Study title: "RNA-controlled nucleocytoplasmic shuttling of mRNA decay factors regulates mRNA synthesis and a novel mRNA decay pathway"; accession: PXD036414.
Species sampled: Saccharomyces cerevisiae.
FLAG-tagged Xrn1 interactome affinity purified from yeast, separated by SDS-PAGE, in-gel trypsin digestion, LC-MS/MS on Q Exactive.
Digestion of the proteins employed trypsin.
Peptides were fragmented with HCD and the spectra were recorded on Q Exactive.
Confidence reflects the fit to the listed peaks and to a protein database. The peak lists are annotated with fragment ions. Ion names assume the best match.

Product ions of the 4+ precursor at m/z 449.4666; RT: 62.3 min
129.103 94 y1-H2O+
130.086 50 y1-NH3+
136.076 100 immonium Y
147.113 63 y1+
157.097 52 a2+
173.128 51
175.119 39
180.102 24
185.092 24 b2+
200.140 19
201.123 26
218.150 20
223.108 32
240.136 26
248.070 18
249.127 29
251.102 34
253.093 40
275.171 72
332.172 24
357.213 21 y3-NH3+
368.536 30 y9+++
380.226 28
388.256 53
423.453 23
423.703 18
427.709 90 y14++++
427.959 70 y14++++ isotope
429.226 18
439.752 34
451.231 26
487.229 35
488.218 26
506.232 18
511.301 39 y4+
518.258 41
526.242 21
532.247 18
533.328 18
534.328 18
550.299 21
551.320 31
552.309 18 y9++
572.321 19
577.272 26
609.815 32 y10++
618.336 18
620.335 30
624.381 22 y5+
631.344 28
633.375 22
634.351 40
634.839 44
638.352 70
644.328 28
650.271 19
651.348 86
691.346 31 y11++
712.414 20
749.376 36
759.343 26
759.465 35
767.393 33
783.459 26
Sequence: SPNDYDDHQVLHQVK
Estimated confidence: almost certain
Close rivals: none close
PTMs: none | Calculated monoisotopic mass: 1793.8333 Da | Share of listed intensity explained: 33% | Cleavages seen: 8 of 14 | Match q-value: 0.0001 | Taxon: Saccharomyces cerevisiae | Precursor neutral mass: 1793.837 Da | Order not fixed by the main ion series: N3-D4, D7-V10, H12-V14